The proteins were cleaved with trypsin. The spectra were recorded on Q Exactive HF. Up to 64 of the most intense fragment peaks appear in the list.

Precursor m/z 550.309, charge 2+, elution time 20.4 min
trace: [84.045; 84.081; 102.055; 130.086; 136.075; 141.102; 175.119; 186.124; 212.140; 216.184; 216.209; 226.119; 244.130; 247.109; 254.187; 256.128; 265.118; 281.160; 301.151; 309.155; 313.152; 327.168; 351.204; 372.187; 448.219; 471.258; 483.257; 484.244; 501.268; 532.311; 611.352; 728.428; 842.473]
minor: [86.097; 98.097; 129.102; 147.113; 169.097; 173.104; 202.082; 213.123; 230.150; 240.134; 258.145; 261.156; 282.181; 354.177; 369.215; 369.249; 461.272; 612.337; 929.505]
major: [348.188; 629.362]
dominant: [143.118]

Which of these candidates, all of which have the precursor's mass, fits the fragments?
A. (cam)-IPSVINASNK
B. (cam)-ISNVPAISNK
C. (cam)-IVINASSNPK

Select B ((cam)-ISNVPAISNK). A count of matched b and y ions gives 4 for A, 12 for B and 2 for C.

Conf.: 90%
Interpreted peaks: 143.118 is a1, 629.362 is y6, 348.188 is y3, 169.097 is internal PA, 354.177 is b3-18, 129.102 is y1-18, 86.097 is Imm-L/I, 282.181 is internal PAI, 929.505 is y9, 461.272 is y4, 240.134 is b2-18, 230.150 is a2, 258.145 is b2, 612.337 is y6-17, 369.215 is internal PAIS, 261.156 is y2, 147.113 is y1, 202.082 is internal SN, 372.187 is b3, 728.428 is y7, 84.081 is Imm-K-17, 141.102 is internal PA-28, 611.352 is y6-18, 483.257 is internal PAISN, 842.473 is y8, 471.258 is b4, 244.130 is y2-17, 532.311 is y5, 301.151 is internal SNV, 130.086 is y1-17